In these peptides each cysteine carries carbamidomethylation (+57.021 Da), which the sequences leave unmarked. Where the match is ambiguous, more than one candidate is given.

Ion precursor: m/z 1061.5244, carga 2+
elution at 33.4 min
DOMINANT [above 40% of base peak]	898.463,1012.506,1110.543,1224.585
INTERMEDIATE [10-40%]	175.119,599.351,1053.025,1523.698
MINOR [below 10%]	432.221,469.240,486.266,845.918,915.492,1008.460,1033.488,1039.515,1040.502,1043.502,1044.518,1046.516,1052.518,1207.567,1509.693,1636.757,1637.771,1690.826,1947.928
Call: SSTRPPSIADPDPSDLPVDR [strong]
Modified residues: none; Molecular formula: C89H144N26O34; Calculated monoisotopic mass: 2121.0338 Da; Precursor mass error: +0.2 ppm; Bonds covered: 6 of 19; Order taken from the database: S1-R4, P5-D10, P11-D12, P13-D15, P17-D19
Marked peaks:
  175.119 y1+
  486.266 y4+
  599.351 y5+
  898.463 y8+
  1110.543 y10+
  1690.826 y16+
  845.918 y16++
  432.221 b4+
  1012.506 b10+
  1224.585 b12+
  1523.698 b15+
  1947.928 b19+
  469.240 y4-NH3+
  1207.567 b12-NH3+
  1052.518 prec-H2O++
  1053.025 prec-H2O++ isotope

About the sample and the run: Sample details: run type: standard. MS/MS fragmentation: HCD. Sample: chemically synthesised peptides.